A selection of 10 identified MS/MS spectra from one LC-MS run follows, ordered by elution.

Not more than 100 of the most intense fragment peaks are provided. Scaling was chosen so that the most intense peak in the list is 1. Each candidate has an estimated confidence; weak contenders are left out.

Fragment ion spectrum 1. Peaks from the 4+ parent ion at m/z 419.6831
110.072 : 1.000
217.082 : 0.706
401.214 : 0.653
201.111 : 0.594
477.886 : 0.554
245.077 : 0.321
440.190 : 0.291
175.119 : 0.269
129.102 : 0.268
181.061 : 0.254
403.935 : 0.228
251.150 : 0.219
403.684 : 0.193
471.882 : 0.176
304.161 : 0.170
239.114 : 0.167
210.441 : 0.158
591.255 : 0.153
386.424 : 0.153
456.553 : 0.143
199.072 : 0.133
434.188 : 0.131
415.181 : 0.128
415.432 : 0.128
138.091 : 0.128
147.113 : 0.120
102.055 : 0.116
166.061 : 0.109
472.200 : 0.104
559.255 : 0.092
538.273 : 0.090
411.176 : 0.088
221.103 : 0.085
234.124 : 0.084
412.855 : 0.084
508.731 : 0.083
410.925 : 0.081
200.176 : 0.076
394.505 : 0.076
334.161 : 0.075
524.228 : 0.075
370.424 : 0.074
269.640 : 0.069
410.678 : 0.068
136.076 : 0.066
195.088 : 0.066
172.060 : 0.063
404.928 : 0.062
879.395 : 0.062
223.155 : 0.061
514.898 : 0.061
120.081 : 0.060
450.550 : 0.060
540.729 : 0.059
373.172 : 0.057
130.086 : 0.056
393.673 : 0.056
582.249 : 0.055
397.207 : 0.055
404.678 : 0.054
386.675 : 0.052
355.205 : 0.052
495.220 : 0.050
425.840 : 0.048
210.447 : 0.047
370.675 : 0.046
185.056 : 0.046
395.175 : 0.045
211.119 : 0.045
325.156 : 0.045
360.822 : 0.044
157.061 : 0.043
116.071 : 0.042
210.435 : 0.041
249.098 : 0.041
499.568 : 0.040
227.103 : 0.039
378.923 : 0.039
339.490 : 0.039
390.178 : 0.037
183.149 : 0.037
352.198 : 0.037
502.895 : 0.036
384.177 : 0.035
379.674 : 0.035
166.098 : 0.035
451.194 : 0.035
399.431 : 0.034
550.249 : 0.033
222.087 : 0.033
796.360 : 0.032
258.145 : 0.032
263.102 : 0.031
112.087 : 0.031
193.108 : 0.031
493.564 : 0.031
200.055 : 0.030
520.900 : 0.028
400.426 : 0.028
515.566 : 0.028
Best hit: DELHTHM(ox)EEHPER, 0.99
Matched intensity: 63%
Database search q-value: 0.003
From protein: Putative cysteine ligase BshC (bshC, P55342)
Annotated peaks:
175.119  y1
304.161  y2
401.214  y3
201.111  y3^2
538.273  y4
269.640  y4^2
334.161  y5^2
796.360  y6
472.200  y7^2
540.729  y8^2
360.822  y8^3
591.255  y9^2
394.505  y9^3
440.190  y10^3
477.886  y11^3
520.900  y12^3
245.077  b2
495.220  b4
425.840  b10^3
325.156  y5-H2O^2
879.395  y7-CH4SO
508.731  y8-CH4SO^2
559.255  y9-CH4SO^2
582.249  y9-H2O^2
217.082  a2
403.684  parent-CH4SO^4
415.181  parent-H2O^4
211.119  internal HT-CO
221.103  internal HT-H2O
223.155  internal LH-CO
227.103  internal PE
239.114  internal HT
251.150  internal LH
352.198  internal LHT
102.055  E immonium
110.072  H immonium
112.087  R-NH3 immonium
403.935  parent-CH4SO^4 13C
415.432  parent-H2O^4 13C

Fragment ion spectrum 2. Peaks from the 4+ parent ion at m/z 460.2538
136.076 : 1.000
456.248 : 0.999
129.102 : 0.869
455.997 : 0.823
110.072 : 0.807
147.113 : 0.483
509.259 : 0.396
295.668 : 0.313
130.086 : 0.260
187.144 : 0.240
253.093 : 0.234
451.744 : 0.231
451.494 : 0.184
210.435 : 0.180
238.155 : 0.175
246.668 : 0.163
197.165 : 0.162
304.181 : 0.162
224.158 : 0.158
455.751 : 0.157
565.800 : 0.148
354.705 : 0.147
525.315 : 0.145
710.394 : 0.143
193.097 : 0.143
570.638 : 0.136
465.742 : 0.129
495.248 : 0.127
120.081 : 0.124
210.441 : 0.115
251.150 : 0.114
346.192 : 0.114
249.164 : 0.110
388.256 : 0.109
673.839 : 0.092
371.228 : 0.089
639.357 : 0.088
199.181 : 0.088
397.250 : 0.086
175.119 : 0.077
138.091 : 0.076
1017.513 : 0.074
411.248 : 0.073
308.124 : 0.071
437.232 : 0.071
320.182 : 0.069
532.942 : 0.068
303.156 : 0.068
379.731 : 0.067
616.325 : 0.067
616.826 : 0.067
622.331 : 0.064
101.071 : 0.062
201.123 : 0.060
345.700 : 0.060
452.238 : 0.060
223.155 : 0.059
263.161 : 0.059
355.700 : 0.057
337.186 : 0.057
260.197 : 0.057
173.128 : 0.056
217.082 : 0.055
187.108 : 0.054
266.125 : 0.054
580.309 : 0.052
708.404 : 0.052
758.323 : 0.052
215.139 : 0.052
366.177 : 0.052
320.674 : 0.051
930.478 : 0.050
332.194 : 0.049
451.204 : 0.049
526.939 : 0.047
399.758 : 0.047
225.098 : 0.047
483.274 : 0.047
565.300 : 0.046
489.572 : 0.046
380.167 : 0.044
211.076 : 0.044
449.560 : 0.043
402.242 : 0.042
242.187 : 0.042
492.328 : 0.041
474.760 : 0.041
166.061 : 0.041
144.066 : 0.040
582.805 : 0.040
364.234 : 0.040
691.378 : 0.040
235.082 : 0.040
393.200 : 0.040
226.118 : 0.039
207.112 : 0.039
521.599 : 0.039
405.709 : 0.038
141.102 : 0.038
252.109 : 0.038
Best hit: KIIHDTLSGYANHQIK, 0.99
Matched intensity: 79%
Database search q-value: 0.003
From protein: RNA-binding protein KhpB (khpB, Q01620)
Annotated peaks:
147.113  y1
260.197  y2
388.256  y3
525.315  y4
263.161  y4^2
639.357  y5
320.182  y5^2
710.394  y6
355.700  y6^2
437.232  y7^2
930.478  y8
465.742  y8^2
1017.513  y9
509.259  y9^2
565.800  y10^2
616.325  y11^2
673.839  y12^2
449.560  y12^3
495.248  y13^3
532.942  y14^3
570.638  y15^3
242.187  b2
492.328  b4
246.668  b4^2
304.181  b5^2
708.404  b6
354.705  b6^2
411.248  b7^2
483.274  b9^2
526.939  b14^3
129.102  y1-H2O
130.086  y1-NH3
371.228  y3-NH3
622.331  y5-NH3
238.155  b4-NH3^2
295.668  b5-NH3^2
691.378  b6-NH3
345.700  b6-H2O^2
346.192  b6-NH3^2
402.242  b7-H2O^2
474.760  b9-NH3^2
455.751  parent-H2O^4
455.997  parent-NH3^4
173.128  internal LS-CO
187.144  internal TL-CO
201.123  internal LS
215.139  internal TL
217.082  internal DT
223.155  internal IH-CO
225.098  internal HD-CO
251.150  internal IH
252.109  internal NH
253.093  internal HD
266.125  internal HQ
308.124  internal SGY
364.234  internal IIH
366.177  internal IHD
380.167  internal NHQ
451.204  internal ANHQ
101.071  Q immonium
110.072  H immonium
136.076  Y immonium
456.248  parent-NH3^4 13C
616.826  y11^2 13C

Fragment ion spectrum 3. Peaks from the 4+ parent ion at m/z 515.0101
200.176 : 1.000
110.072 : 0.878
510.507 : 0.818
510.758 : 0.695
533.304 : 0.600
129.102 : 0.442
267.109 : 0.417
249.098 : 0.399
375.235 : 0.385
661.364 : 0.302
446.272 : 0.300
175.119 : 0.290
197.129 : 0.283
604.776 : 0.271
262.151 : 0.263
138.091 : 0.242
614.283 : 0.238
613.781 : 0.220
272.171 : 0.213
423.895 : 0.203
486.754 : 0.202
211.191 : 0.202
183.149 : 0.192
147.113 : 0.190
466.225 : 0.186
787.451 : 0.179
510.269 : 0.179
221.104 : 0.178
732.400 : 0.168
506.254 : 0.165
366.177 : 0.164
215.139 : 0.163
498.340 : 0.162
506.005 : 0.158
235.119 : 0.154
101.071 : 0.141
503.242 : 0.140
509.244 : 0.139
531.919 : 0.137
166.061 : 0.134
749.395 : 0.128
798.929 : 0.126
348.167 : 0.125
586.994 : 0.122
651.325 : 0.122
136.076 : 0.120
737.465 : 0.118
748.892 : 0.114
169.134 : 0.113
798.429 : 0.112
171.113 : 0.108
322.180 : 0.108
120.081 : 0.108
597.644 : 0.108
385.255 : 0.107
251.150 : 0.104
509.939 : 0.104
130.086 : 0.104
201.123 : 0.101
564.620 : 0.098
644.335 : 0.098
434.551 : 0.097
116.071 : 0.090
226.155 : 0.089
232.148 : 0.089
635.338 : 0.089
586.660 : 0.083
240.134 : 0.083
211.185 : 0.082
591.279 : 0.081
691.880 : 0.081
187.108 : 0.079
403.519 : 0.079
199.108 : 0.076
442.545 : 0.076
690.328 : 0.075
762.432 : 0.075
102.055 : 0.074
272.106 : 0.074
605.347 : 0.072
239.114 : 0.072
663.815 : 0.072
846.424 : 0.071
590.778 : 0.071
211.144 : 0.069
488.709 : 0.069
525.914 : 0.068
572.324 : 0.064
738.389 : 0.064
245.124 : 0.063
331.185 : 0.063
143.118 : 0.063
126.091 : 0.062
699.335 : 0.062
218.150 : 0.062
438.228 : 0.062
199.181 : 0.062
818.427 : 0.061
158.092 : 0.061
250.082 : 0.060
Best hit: EHVSEAADHLHVAQSAISR, 0.99
Matched intensity: 49%
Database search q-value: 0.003
From protein: Transcriptional dual regulator GltC (gltC, P20668)
Annotated peaks:
175.119  y1
262.151  y2
375.235  y3
446.272  y4
533.304  y5
661.364  y6
331.185  y6^2
732.400  y7
738.389  y14^2
846.424  y16^2
564.620  y16^3
597.644  y17^3
267.109  b2
366.177  b3
488.709  b9^2
613.781  b11^2
442.545  b12^3
466.225  b13^3
158.092  y1-NH3
245.124  y2-NH3
644.335  y6-NH3
322.180  y6-H2O^2
249.098  b2-H2O
348.167  b3-H2O
604.776  b11-H2O^2
102.055  a1
239.114  a2
510.507  parent-H2O^4
510.758  parent-NH3^4
143.118  internal VA-CO
171.113  internal VA
187.108  internal VS
201.123  internal IS
251.150  internal HL
101.071  Q immonium
110.072  H immonium
614.283  b11^2 13C

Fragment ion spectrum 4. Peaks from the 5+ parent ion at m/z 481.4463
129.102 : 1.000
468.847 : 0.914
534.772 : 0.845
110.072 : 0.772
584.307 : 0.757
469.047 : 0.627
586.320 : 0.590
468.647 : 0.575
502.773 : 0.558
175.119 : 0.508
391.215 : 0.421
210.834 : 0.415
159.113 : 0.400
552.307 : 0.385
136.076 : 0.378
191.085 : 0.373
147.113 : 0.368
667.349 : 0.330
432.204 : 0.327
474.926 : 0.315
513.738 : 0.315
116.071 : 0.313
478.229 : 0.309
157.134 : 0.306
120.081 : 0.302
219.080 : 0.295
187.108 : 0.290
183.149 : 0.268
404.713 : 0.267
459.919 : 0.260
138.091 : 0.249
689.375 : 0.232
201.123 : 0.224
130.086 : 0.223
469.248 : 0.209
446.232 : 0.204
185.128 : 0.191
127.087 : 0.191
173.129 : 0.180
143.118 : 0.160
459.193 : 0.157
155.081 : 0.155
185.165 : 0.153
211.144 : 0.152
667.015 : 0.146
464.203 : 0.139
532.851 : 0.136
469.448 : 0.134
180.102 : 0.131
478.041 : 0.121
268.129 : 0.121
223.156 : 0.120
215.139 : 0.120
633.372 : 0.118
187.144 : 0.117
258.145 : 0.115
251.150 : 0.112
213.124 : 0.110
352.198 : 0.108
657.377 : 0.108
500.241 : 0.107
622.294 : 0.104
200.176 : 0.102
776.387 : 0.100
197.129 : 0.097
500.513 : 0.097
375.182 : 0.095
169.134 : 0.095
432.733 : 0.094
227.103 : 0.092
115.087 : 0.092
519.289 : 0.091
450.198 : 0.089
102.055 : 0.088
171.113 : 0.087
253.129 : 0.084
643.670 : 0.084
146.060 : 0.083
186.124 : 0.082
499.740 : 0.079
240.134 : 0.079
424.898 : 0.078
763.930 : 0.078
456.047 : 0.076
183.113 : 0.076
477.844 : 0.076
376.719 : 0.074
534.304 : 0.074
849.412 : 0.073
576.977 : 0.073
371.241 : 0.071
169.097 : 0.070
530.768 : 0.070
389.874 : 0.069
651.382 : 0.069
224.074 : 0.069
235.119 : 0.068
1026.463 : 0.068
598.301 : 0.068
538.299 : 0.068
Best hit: M(ox)ASVAAEHNVPIVLM(ox)HNRPER, 0.90
Matched intensity: 46%
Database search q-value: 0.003
From protein: Dihydropteroate synthase (sul, P28822)
Annotated peaks:
175.119  y1
404.713  y6^2
478.229  y7^2
534.772  y8^2
584.307  y9^2
389.874  y9^3
689.375  y11^2
459.919  y11^3
667.015  y17^3
219.080  b2
464.203  b9^2
1026.463  b10
513.738  b10^2
446.232  y7-CH4SO^2
502.773  y8-CH4SO^2
552.307  y9-CH4SO^2
657.377  y11-CH4SO^2
155.081  b2-CH4SO
191.085  a2
468.647  parent-CH4SO^5
477.844  parent-H2O^5
478.041  parent-NH3^5
240.134  internal ASV-H2O
258.145  internal ASV
102.055  E immonium
110.072  H immonium
468.847  parent-CH4SO^5 13C
469.047  parent-CH4SO^5 13C2
469.248  parent-CH4SO^5 13C3
667.349  y17^3 13C

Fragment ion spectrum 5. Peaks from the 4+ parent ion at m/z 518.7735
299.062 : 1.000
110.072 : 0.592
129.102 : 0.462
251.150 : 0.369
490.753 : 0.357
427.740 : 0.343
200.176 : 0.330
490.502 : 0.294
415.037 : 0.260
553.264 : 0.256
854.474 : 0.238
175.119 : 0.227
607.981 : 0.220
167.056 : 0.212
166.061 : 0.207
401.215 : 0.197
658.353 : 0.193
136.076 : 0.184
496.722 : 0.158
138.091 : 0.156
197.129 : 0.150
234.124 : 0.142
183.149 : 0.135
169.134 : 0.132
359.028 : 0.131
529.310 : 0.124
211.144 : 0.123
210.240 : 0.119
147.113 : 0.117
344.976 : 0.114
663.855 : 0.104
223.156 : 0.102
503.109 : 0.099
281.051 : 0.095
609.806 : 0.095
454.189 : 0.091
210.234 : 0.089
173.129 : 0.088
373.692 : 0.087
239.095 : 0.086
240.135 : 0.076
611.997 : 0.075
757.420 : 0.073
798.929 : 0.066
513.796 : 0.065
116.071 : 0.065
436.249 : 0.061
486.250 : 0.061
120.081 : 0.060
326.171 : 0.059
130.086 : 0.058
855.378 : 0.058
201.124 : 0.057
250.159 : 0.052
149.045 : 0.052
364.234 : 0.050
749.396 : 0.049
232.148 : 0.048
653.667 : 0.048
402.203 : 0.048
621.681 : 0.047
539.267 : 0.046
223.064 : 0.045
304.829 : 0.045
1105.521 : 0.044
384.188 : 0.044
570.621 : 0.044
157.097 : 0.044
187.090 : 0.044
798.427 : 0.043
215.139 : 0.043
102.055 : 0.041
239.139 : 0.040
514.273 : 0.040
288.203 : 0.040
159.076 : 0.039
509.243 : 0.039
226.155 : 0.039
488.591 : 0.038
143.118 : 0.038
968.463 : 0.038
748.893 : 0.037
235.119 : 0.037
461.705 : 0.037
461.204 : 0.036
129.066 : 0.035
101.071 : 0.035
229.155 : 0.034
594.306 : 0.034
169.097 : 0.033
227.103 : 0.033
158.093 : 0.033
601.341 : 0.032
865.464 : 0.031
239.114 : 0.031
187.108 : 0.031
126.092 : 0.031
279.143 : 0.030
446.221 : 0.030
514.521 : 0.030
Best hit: IHINMHGSSGALPVEKPER, 0.99
Matched intensity: 39%
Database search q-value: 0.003
From protein: Sucrose-6-phosphate hydrolase (sacA, P07819)
Annotated peaks:
175.119  y1
401.215  y3
529.310  y4
658.353  y5
757.420  y6
854.474  y7
427.740  y7^2
663.855  y13^2
488.591  y14^3
607.981  y17^3
653.667  y18^3
490.502  y18^4
251.150  b2
364.234  b3
373.692  b6^2
402.203  b7^2
1105.521  b11
553.264  b11^2
609.806  b12^2
158.093  y1-NH3
384.188  y3-NH3
223.156  a2
514.273  parent-H2O^4
514.521  parent-NH3^4
326.171  internal PVE
102.055  E immonium
110.072  H immonium
490.753  y18^4 13C

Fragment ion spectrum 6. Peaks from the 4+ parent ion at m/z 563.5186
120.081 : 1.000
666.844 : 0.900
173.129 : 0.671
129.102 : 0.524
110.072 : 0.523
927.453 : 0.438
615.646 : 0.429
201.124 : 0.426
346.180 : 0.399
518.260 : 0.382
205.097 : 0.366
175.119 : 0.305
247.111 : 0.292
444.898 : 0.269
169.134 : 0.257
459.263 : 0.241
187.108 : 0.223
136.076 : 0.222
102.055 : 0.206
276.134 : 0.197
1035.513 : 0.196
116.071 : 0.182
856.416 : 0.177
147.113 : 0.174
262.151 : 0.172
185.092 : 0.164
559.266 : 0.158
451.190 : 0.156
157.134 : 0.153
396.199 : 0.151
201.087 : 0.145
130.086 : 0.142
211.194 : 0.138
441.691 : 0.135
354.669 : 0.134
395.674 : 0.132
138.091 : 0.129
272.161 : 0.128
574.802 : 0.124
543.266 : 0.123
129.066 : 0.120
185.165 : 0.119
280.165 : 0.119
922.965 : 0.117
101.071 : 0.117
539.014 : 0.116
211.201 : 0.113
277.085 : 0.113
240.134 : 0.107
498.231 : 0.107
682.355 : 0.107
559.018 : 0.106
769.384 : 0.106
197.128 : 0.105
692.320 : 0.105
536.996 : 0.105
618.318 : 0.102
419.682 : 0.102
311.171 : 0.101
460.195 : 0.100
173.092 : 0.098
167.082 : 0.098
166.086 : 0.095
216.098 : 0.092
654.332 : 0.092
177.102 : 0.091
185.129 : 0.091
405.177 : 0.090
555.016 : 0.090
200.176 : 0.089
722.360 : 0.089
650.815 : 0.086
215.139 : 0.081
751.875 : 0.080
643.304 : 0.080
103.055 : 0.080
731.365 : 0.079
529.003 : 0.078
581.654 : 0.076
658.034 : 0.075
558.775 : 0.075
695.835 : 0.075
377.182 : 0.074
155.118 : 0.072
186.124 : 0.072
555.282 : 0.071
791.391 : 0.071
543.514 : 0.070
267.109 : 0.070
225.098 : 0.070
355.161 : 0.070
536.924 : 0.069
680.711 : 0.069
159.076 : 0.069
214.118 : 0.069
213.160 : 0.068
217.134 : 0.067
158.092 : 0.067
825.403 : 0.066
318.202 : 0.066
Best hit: QKADEAM(ox)EPSLPFHENVHR, 0.99
Matched intensity: 34%
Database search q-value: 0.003
From protein: Uncharacterized HTH-type transcriptional regulator YhgD (yhgD, P32398)
Annotated peaks:
175.119  y1
654.332  y5
791.391  y6
396.199  y6^2
1035.513  y8
518.260  y8^2
574.802  y9^2
618.318  y10^2
666.844  y11^2
444.898  y11^3
731.365  y12^2
536.924  y13^3
643.304  b6
395.674  b7^2
460.195  b8^2
158.092  y1-NH3
722.360  y12-H2O^2
240.134  b2-NH3
120.081  b2-H2O^2
311.171  b3-NH3
451.190  b8-H2O^2
101.071  a1
559.018  parent-H2O^4
559.266  parent-NH3^4
102.055  E immonium
110.072  H immonium

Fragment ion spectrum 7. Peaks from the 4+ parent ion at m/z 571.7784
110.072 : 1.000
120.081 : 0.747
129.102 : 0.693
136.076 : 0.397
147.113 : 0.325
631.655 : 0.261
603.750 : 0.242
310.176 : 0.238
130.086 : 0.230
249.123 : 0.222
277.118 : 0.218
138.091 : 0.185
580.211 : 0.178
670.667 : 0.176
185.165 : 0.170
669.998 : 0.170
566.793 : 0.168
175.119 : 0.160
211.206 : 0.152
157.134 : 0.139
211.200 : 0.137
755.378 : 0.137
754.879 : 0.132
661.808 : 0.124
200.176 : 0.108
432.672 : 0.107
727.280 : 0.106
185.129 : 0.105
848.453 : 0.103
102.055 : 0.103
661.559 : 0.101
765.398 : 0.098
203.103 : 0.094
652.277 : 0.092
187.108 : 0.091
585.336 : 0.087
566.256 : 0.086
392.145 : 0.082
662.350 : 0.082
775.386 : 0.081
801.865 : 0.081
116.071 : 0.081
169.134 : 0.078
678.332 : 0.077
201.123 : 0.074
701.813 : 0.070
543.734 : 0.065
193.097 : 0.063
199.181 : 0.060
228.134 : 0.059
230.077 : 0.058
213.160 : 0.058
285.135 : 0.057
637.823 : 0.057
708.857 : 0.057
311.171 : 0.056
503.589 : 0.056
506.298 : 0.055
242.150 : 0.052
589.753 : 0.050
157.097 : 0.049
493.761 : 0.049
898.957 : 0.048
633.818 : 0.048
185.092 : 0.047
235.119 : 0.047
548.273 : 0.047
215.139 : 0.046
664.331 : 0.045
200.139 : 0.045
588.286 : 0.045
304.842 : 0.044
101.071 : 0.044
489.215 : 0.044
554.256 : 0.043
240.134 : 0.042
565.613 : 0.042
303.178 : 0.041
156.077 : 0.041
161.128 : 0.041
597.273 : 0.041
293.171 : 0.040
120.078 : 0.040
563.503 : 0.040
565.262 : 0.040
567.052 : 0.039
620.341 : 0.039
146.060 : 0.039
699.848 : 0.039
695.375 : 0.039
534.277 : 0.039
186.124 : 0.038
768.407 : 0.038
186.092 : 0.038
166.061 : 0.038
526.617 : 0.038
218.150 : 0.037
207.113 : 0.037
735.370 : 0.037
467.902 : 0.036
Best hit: FEDPSSIPHHAYKPFGNGQR, 0.90
Matched intensity: 36%
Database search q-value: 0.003
From protein: Bifunctional cytochrome P450/NADPH--P450 reductase 2 (cypB, O08336)
Annotated peaks:
175.119  y1
303.178  y2
678.332  y6
775.386  y7
637.823  y11^2
754.879  y13^2
503.589  y13^3
631.655  y17^3
669.998  y18^3
277.118  b2
392.145  b3
565.262  b10-H2O^2
249.123  a2
101.071  Q immonium
102.055  E immonium
110.072  H immonium
120.081  F immonium
136.076  Y immonium
755.378  y13^2 13C

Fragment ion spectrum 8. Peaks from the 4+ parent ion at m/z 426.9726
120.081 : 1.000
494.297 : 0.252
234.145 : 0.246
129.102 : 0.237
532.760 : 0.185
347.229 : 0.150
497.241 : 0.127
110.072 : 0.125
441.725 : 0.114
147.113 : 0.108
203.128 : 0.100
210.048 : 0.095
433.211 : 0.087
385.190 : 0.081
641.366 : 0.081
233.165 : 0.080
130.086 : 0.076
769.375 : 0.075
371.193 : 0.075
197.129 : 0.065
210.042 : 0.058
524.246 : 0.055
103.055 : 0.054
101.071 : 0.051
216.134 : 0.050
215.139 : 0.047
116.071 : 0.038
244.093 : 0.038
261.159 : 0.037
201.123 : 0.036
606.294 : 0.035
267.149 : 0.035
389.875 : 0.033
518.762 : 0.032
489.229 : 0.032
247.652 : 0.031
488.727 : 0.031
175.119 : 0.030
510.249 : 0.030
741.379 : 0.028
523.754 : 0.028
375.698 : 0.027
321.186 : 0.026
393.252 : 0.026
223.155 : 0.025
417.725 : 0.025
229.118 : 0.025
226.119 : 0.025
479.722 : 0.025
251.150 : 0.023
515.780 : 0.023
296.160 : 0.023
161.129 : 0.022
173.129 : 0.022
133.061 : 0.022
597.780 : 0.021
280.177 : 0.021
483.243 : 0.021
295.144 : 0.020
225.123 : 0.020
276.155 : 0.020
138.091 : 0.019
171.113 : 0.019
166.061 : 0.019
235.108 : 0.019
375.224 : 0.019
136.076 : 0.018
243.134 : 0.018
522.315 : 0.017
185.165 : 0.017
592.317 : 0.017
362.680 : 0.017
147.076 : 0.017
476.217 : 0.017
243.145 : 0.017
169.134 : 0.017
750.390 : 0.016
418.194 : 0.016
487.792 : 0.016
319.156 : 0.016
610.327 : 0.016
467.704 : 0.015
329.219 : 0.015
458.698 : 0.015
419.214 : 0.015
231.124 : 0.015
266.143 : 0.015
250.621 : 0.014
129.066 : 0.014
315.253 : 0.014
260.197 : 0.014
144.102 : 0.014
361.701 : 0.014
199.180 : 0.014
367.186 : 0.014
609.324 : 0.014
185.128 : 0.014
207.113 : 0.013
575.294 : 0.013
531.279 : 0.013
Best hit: NKHEQIDQAFFLSK, 0.99
Matched intensity: 67%
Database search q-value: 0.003
From protein: Putative ribosomal RNA large subunit methyltransferase YwbD (ywbD, P39587)
Annotated peaks:
147.113  y1
234.145  y2
347.229  y3
494.297  y4
247.652  y4^2
641.366  y5
321.186  y5^2
243.145  b2
319.156  b5^2
750.390  b6
375.698  b6^2
433.211  b7^2
497.241  b8^2
532.760  b9^2
606.294  b10^2
129.102  y1-H2O
130.086  y1-NH3
216.134  y2-H2O
329.219  y3-H2O
226.119  b2-NH3
367.186  b6-NH3^2
488.727  b8-NH3^2
523.754  b9-H2O^2
524.246  b9-NH3^2
597.780  b10-NH3^2
173.129  internal LS-CO
201.123  internal LS
229.118  internal ID
233.165  internal FL-CO
244.093  internal DQ
261.159  internal FL
267.149  internal FF-CO
295.144  internal FF
371.193  internal EQI
101.071  Q immonium
110.072  H immonium
120.081  F immonium
489.229  b8-NH3^2 13C

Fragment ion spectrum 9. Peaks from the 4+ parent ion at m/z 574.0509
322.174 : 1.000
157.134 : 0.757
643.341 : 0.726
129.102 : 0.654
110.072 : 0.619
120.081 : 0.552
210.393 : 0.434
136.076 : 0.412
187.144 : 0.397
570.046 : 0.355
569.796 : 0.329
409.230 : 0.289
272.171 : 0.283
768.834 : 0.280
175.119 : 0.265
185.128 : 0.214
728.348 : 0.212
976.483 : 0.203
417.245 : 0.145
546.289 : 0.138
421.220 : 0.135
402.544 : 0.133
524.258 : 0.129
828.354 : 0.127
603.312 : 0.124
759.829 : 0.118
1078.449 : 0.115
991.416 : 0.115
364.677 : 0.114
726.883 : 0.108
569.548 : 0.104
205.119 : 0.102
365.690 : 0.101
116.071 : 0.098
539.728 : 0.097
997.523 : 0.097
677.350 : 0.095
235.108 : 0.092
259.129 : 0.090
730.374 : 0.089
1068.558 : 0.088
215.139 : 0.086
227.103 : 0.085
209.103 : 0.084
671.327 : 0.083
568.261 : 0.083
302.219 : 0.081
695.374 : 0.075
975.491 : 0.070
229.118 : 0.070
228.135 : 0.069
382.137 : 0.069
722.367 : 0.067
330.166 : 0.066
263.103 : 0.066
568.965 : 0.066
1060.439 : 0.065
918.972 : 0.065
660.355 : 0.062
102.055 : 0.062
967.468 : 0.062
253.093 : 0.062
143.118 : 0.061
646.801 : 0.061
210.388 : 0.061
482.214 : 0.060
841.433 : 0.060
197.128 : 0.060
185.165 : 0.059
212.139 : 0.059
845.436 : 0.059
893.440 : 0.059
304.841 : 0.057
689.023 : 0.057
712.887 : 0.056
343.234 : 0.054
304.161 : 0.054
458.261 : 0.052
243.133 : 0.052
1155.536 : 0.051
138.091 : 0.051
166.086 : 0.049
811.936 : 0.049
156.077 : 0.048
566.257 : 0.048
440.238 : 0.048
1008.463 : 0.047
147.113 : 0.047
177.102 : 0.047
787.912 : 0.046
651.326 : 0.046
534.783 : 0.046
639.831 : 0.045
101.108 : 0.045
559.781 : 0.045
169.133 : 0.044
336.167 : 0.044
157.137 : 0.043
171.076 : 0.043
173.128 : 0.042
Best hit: KTIDFNGQALHAGVLGFDHPR, 0.99
Matched intensity: 37%
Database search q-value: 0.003
From protein: Uncharacterized RNA pseudouridine synthase YlyB (ylyB, Q45480)
Annotated peaks:
175.119  y1
272.171  y2
409.230  y3
205.119  y3^2
524.258  y4
671.327  y5
336.167  y5^2
728.348  y6
364.677  y6^2
841.433  y7
421.220  y7^2
997.523  y9
1068.558  y10
534.783  y10^2
603.312  y11^2
402.544  y11^3
440.238  y12^3
695.374  y13^2
787.912  y15^2
722.367  y20^3
343.234  b3
458.261  b4
975.491  b9
677.350  b13^2
726.883  b14^2
811.936  b16^2
967.468  y18-NH3^2
212.139  b2-H2O
639.831  b12-H2O^2
101.108  a1
569.548  parent-H2O^4
569.796  parent-NH3^4
228.135  internal AGV
330.166  internal TID
110.072  H immonium
120.081  F immonium
570.046  parent-NH3^4 13C

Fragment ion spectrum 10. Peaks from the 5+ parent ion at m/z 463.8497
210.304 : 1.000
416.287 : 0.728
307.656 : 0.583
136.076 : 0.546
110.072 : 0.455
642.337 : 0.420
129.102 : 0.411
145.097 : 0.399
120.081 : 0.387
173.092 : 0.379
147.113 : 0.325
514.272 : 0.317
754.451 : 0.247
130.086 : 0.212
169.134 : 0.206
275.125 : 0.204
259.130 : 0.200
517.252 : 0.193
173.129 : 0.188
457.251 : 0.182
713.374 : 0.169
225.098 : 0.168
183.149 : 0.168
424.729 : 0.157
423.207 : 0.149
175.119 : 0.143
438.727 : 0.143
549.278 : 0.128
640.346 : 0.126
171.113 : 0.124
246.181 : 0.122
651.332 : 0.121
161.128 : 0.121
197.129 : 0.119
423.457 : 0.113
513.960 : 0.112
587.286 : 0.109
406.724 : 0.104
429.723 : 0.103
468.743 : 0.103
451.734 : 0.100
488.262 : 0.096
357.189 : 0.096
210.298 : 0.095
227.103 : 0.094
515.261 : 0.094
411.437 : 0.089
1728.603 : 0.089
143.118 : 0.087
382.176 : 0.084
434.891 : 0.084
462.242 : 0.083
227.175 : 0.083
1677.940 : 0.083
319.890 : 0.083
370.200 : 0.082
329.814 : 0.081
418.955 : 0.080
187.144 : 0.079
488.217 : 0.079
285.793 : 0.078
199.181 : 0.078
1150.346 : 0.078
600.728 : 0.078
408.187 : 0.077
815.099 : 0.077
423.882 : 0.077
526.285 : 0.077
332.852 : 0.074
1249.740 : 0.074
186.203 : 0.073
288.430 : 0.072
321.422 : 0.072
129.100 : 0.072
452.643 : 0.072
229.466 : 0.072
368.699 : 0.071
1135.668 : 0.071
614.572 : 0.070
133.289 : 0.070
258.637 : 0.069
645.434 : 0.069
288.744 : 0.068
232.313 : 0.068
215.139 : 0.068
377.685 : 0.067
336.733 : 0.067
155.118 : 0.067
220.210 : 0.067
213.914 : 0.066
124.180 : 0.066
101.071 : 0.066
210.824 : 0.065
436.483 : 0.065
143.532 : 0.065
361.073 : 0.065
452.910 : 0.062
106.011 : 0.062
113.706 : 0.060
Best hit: HHIEPVVTISHYEM(ox)PLGLVK, 0.90
Matched intensity: 31%
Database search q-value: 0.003
From protein: Aryl-phospho-beta-D-glucosidase BglH (bglH, P40740)
Annotated peaks:
147.113  y1
246.181  y2
416.287  y4
275.125  b2
517.252  b4
259.130  b4^2
307.656  b5^2
713.374  b6
357.189  b6^2
406.724  b7^2
457.251  b8^2
129.102  y1-H2O
130.086  y1-NH3
370.200  b3-H2O
110.072  H immonium
136.076  Y immonium

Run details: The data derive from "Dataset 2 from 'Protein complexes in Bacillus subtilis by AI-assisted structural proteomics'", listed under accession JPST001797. Taxon: Bacillus subtilis subsp. subtilis str. 168. Recorded for this sample: strain: 168; material: cell debris (insoluble fraction); treatment: in-cell crosslinking with DSSO; fraction: SCX 15-16. Peptides were generated by digestion with trypsin. MS/MS acquired on Q Exactive HF.